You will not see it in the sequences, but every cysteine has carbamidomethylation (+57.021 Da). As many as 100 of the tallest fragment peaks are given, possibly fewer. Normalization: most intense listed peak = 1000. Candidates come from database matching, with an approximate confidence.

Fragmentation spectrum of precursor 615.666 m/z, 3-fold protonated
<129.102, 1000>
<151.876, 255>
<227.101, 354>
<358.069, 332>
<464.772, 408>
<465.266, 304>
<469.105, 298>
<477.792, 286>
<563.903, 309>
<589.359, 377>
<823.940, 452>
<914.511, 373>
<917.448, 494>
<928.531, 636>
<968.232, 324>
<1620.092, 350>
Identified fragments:
589.359	y5
928.531	y8
464.772	y8++
917.448	b9
129.102	y1-H2O
Possible sequences:
  VKSETVSADPEIVELTK (low)

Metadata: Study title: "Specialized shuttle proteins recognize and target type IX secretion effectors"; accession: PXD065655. Sample: Flavobacterium johnsoniae. The sample: strain: CJ1827 (streptomycin-resistant derivative of ATCC 17061); material: cell lysate; medium: Casitone Yeast Extract (CYE); extract: anti-GFP co-immunoprecipitation after DSSO cross-linking. The peptides result from digestion with trypsin. The instrument in this experiment was Q Exactive Plus. Fragment peaks have been charge-reduced to 1+ wherever their charge could be determined.